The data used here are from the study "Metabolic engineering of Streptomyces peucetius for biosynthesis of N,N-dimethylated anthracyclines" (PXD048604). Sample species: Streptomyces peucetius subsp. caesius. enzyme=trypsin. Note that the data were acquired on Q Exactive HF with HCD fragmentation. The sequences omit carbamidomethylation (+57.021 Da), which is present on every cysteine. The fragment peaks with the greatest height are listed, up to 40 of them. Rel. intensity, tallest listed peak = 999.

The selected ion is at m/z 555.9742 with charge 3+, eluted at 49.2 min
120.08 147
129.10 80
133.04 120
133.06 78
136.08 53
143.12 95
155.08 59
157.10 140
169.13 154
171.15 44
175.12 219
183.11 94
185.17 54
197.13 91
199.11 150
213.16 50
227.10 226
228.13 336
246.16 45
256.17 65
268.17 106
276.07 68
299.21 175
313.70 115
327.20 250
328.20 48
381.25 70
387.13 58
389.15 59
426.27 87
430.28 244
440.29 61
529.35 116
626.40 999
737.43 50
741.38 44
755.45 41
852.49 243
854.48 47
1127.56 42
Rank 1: VGAVVLDCPEPVALAR
Assignment confidence: high
Modifications: only the fixed ones; Elemental formula: C73H124N20O22S; Precursor mass error: +5.3 ppm; Intensity explained: 85%; Backbone bonds with an ion: 12 of 15; Observed mass: 1664.901 Da; Order not fixed by the main ion series: V1-G2, D7-C8, A13-L14
Fragment matches:
626.40	y6
228.13	b3
327.20	b4
430.28	y4
852.49	y8
227.10	PE internal
175.12	y1
299.21	a4
169.13	PV-CO internal
199.11	PE-CO internal
157.10	b2
133.04	immonium C(cam)
529.35	y5
313.70	y6++
268.17	PVA internal
197.13	PV internal
426.27	b5
129.10	a2
381.25	PVAL internal
276.07	DC internal
256.17	ALA internal
389.15	LDC internal
387.13	CPE internal
185.17	VL-CO internal
213.16	VL internal
737.43	y7-H2O
246.16	y2
1127.56	y10
755.45	y7